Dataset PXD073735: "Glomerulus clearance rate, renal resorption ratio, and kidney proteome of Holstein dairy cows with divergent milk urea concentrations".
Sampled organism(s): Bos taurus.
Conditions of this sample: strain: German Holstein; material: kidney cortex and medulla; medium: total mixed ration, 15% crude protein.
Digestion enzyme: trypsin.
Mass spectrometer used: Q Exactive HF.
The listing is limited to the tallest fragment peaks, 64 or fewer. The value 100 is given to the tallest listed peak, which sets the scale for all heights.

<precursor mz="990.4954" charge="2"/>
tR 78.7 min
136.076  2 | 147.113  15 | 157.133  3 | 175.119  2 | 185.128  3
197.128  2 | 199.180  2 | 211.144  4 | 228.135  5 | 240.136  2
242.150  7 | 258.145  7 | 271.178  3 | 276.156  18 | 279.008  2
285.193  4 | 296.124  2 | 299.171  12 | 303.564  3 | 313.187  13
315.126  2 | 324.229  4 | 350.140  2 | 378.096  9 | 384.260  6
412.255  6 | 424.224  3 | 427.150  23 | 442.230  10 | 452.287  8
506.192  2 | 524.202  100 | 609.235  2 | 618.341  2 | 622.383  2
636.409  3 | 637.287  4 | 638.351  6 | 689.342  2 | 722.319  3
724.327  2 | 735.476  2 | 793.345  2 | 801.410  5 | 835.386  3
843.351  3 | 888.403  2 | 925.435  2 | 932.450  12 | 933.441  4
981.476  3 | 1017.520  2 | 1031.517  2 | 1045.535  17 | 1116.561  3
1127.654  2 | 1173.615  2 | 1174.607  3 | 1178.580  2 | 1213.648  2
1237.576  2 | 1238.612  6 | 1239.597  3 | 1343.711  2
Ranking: {"AIGAVPLIQGEYMIPC[Trioxidation]EK": "weak, 60%", "something unlisted": "weak, 40%"}
Peak annotations: 147.113: y1, 276.156: y2, 427.150: y3, 524.202: y4, 637.287: y5, 185.128: b2, 242.150: b3, 313.187: b4, 412.255: b5, 735.476: b8, 1343.711: b13, 258.145: y2-H2O, 506.192: y4-H2O, 157.133: a2, 285.193: a4, 384.260: a5, 197.128: int(VP), 211.144: int(PL), 228.135: int(GAV), 299.171: int(IQG), 324.229: int(PLI), 378.096: int(PC[Trioxidation]E), 452.287: int(PLIQ), 638.351: int(PLIQGE), 136.076: Y immonium